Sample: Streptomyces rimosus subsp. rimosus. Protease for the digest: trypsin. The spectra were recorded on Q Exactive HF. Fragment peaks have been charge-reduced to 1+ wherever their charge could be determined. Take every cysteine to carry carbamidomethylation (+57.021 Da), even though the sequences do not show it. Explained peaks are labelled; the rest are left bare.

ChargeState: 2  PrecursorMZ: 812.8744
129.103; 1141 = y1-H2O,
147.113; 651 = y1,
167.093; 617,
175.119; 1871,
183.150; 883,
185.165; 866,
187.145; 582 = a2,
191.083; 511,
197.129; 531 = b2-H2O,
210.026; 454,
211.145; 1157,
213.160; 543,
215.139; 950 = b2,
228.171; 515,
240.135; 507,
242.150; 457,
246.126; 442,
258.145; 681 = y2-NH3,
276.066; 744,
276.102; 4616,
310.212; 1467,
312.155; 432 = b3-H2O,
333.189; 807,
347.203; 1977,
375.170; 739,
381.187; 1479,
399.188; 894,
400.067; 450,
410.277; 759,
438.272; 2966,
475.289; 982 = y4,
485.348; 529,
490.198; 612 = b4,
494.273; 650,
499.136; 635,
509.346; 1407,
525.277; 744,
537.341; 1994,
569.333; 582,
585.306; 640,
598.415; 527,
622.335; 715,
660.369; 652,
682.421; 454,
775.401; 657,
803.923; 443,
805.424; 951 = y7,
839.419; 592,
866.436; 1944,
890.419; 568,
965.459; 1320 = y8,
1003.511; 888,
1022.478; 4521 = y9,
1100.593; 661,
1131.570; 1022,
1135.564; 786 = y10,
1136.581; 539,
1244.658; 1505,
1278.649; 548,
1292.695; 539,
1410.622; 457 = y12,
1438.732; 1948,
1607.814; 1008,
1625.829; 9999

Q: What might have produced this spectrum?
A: LTDCIGCGCLSLQK, near certain, 99%

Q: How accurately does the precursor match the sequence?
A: The deviation from the calculated m/z of 812.8782 is -4.7 ppm.

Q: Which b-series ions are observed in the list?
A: b2 and b4.